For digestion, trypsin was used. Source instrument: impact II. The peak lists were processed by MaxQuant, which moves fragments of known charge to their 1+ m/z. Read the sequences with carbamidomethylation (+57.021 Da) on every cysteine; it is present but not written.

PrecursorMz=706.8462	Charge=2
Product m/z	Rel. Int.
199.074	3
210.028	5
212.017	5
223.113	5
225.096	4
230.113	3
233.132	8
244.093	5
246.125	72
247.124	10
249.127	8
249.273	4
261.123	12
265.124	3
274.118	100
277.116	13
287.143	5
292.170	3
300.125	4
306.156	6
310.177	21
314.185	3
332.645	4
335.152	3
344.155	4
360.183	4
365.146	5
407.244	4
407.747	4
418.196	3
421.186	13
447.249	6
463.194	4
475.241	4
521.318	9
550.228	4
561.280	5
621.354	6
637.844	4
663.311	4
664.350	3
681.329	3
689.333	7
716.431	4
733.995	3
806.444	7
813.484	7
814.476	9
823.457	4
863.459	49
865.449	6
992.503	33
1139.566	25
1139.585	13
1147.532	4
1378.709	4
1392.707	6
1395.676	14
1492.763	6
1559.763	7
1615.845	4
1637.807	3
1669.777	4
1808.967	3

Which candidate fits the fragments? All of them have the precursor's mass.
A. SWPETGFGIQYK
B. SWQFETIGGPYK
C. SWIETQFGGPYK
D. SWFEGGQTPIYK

(D)
b and y ions with a match: 3 for A, 3 for B, 3 for C and 9 for D.

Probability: 99%
Peak assignments:
QT internal	230.113
EGG internal	244.093
a2+	246.125
b2+	274.118
FE internal	277.116
y2+	310.177
GGQT internal	344.155
b3+	421.186
WFE internal	463.194
b4+	550.228
y10-H2O++	561.280
y5+	621.354
y7+	806.444
y8+	863.459
y9+	992.503
y10+	1139.566